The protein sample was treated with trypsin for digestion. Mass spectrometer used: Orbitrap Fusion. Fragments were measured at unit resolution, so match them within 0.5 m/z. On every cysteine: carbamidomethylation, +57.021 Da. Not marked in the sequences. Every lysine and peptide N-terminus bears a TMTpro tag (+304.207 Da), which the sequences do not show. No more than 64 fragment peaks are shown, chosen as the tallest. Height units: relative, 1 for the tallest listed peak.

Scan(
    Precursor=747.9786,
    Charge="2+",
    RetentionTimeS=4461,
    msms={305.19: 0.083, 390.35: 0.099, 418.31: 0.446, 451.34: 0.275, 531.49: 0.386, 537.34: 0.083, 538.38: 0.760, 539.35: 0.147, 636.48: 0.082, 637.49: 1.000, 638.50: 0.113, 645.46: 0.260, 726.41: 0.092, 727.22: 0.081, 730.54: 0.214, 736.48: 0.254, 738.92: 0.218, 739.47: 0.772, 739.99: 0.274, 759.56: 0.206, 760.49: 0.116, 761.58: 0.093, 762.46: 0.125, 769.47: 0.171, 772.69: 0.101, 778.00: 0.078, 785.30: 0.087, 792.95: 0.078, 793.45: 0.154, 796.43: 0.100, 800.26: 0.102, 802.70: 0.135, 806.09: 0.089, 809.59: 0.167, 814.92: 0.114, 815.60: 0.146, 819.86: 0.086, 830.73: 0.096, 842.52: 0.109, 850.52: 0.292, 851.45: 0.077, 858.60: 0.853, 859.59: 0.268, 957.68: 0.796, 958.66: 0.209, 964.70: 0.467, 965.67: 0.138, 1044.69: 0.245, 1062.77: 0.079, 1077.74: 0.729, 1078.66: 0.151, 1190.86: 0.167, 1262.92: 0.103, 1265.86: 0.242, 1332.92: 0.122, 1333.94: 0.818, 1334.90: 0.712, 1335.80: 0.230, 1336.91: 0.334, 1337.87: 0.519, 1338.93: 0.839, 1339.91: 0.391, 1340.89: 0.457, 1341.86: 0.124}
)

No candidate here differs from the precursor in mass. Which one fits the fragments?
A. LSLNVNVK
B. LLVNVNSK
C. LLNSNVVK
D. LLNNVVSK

LLNNVVSK, labeled D. The number of matched b and y ions is 5 for A, 9 for B, 9 for C and 14 for D.

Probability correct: 0.99
Explained peaks:
390.35	a1
418.31	b1
451.34	y1
531.49	b2
538.38	y2
539.35	y2 M+1
637.49	y3
638.50	y3 M+1
645.46	b3
736.48	y4
738.92	precursor-H2O 2+
759.56	b4
760.49	b4 M+1
850.52	y5
851.45	y5 M+1
858.60	b5
859.59	b5 M+1
957.68	b6
958.66	b6 M+1
964.70	y6
965.67	y6 M+1
1044.69	b7
1077.74	y7
1078.66	y7 M+1